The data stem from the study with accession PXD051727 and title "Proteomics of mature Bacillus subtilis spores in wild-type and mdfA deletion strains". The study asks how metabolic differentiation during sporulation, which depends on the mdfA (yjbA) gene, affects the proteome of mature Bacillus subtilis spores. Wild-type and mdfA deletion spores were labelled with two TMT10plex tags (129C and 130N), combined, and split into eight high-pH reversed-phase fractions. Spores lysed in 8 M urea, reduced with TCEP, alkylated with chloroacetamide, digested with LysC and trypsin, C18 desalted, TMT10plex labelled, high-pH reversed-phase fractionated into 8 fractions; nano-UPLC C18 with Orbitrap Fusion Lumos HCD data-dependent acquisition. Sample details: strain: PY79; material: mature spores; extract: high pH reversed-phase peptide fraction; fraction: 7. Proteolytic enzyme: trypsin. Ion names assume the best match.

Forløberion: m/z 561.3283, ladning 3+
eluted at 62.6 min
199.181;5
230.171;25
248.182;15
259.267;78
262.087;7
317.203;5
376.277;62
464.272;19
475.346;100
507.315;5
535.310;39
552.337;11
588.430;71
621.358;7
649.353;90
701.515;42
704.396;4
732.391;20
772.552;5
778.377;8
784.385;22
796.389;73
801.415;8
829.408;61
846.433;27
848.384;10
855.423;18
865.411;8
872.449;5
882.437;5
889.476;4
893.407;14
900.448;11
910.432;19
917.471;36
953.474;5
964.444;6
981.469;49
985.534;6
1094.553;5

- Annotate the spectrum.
  376.277 [y1] | 475.346 [y2] | 588.430 [y3] | 701.515 [y4] | 772.552 [y5] | 317.203 [b1] | 464.272 [b2] | 535.310 [b3] | 649.353 [b4] | 796.389 [b5] | 910.432 [b6] | 981.469 [b7] | 1094.553 [b8] | 732.391 [b5-CH4SO] | 778.377 [b5-H2O] | 846.433 [b6-CH4SO] | 893.407 [b6-NH3] | 917.471 [b7-CH4SO] | 964.444 [b7-NH3] | 507.315 [a3] | 621.358 [a4] | 882.437 [a6] | 953.474 [a7] | 262.087 [NM(ox) internal] | 230.171 [tag ion]

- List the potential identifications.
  {"(tmt)-SFANM(ox)NALIVK(tmt)": "confident"}

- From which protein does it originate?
  Glycine--tRNA ligase beta subunit (glyS, P54381), residues 669 to 679.

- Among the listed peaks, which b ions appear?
  b1, b2, b3, b4, b5, b6, b7 and b8.

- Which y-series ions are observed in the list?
  y1, y2, y3, y4 and y5.